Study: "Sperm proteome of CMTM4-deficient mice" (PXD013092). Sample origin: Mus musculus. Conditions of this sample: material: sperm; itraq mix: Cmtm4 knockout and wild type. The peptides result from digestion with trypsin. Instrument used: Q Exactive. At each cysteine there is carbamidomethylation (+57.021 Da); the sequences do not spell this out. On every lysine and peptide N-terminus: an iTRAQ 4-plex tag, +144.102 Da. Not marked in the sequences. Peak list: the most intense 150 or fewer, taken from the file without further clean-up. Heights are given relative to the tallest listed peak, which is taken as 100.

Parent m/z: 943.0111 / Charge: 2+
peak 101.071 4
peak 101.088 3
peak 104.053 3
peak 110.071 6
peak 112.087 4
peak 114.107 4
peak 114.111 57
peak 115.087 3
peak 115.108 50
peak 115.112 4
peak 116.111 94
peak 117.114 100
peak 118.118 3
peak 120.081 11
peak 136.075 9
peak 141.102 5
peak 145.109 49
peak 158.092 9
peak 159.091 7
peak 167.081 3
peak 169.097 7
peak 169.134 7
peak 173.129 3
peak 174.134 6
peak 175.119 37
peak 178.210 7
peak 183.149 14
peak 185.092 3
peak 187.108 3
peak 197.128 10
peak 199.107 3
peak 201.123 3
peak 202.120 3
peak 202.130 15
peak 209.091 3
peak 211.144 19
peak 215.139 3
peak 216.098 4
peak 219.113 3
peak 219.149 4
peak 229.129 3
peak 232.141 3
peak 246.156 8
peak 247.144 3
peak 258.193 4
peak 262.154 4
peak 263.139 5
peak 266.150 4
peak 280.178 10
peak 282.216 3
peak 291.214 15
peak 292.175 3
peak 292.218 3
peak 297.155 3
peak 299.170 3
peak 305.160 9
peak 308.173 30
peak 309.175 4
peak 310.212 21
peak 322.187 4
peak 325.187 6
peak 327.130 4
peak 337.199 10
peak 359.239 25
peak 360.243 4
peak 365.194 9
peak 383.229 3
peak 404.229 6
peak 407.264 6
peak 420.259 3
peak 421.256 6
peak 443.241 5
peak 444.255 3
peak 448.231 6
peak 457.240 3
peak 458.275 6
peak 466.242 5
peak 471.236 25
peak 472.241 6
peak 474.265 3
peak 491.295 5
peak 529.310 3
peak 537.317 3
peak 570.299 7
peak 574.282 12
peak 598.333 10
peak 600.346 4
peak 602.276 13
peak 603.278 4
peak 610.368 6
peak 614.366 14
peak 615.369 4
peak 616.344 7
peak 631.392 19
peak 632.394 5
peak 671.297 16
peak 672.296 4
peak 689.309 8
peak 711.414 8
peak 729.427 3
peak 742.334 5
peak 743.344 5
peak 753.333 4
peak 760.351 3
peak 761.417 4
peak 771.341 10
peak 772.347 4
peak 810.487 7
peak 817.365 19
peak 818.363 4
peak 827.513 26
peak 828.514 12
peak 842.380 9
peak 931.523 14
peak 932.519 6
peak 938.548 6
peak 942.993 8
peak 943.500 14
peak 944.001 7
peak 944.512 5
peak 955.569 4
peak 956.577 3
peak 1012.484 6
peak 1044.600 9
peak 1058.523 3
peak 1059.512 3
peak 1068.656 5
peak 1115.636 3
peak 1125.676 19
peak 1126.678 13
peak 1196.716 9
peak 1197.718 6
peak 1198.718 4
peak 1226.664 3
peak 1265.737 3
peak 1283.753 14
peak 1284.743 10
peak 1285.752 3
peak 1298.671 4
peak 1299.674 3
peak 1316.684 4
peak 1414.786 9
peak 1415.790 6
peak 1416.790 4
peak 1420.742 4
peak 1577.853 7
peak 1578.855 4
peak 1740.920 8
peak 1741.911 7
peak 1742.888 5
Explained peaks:
* 175.12 = y1+
* 322.19 = y2+
* 421.26 = y3+
* 631.39 = y5+
* 827.51 = y7+
* 955.57 = y8+
* 1068.66 = y9+
* 1125.68 = y10+
* 1196.72 = y11+
* 1283.75 = y12+
* 1414.79 = y13+
* 1577.85 = y14+
* 308.17 = b1+
* 471.24 = b2+
* 602.28 = b3+
* 689.31 = b4+
* 760.35 = b5+
* 817.37 = b6+
* 158.09 = y1-NH3+
* 305.16 = y2-NH3+
* 404.23 = y3-NH3+
* 614.37 = y5-NH3+
* 810.49 = y7-NH3+
* 938.55 = y8-NH3+
* 1265.74 = y12-H2O+
* 671.30 = b4-H2O+
* 742.33 = b5-H2O+
* 280.18 = a1+
* 443.24 = a2+
* 574.28 = a3+
* 169.13 = int PV-CO
* 183.15 = int PI-CO
* 197.13 = int PV
* 211.14 = int PI
* 216.10 = int SAG
* 219.15 = int VF-CO
* 247.14 = int VF
* 299.17 = int GLQ
* 310.21 = int VPI
* 325.19 = int QPV
* 407.26 = int PVPI
* 101.07 = immonium Q
* 104.05 = immonium M
* 112.09 = immonium R-NH3
* 120.08 = immonium F
* 136.08 = immonium Y
* 145.11 = cleaved tag
* 114.11 = reporter ion
* 114.11 = reporter ion
* 115.11 = reporter ion
* 115.11 = reporter ion
* 116.11 = reporter ion
* 117.11 = reporter ion
* 118.12 = reporter ion M+1
* 309.18 = b1+ M+1
* 472.24 = b2+ M+1
* 603.28 = b3+ M+1
* 615.37 = y5-NH3+ M+1
* 632.39 = y5+ M+1
* 672.30 = b4-H2O+ M+1
* 743.34 = b5-H2O+ M+1
* 818.36 = b6+ M+1
* 828.51 = y7+ M+1
* 956.58 = y8+ M+1
* 1126.68 = y10+ M+1
* 1197.72 = y11+ M+1
* 1198.72 = y11+ M+2
* 1415.79 = y13+ M+1
* 1416.79 = y13+ M+2
* 1578.86 = y14+ M+1
Rank 1: YYMSAGLQPVPIVFR (confident, 99%)
Modified residues: only the fixed ones
Formula: C87[13C]3H137N20[15N]O21S
Calculated monoisotopic mass: 1884.0090 Da
Mass error: -0.7 ppm
Matched intensity: 68%
Cleavages seen: 12 of 14
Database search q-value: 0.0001
Protein's organism: Mus musculus
Precursor neutral mass: 1884.008 Da
Specificity: one end was not made by the enzyme
Residues the ladder does not order: P9-V10, P11-I12